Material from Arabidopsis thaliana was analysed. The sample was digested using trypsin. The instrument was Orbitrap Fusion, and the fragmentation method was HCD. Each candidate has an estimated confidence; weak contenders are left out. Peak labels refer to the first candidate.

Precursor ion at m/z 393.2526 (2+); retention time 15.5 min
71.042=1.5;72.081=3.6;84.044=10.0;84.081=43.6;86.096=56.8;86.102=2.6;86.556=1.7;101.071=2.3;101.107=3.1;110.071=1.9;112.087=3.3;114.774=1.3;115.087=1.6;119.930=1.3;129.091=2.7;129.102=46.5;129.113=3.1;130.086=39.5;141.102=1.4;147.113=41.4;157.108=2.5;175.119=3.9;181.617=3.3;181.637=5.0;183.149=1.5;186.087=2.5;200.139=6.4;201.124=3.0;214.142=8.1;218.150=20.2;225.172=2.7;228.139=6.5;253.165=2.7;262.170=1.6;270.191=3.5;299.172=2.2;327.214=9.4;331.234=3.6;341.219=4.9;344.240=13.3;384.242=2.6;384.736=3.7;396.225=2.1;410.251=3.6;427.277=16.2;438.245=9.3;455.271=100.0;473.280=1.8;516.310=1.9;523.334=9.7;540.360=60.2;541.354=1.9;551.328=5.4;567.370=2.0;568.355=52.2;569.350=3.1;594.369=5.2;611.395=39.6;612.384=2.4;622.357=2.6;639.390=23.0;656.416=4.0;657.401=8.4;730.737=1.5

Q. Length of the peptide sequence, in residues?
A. Its length is 7 residues.

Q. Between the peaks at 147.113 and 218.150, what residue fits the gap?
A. The gap equals 71.037 and corresponds to alanine (A), which has a residue mass of 71.037.

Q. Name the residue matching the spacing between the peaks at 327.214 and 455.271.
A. Measured gap 128.057 versus residue mass 128.059: a match to glutamine (Q).

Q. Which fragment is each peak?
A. 147.11: y1, 218.15: y2, 331.23: y3, 516.31: y5, 270.19: b2, 327.21: b3, 455.27: b4, 228.14: b4^2, 568.36: b5, 639.39: b6, 129.10: y1-18, 130.09: y1-17, 200.14: y2-18, 201.12: y2-17, 253.17: b2-17, 438.25: b4-17, 551.33: b5-17, 622.36: b6-17, 129.11: a1, 427.28: a4, 540.36: a5, 611.40: a6, 384.24: precursor-18^2, 384.74: precursor-17^2, 186.09: internal GQ, 299.17: internal LGQ, 84.04: Q-17 immonium, 84.08: K-17 immonium, 86.10: L/I immonium, 101.07: Q immonium, 101.11: K immonium, 112.09: R-17 immonium

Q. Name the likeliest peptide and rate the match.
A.
- RLGQLAK	85%

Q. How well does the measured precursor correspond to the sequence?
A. The theoretical m/z is 393.2532, which gives an error of -1.6 ppm.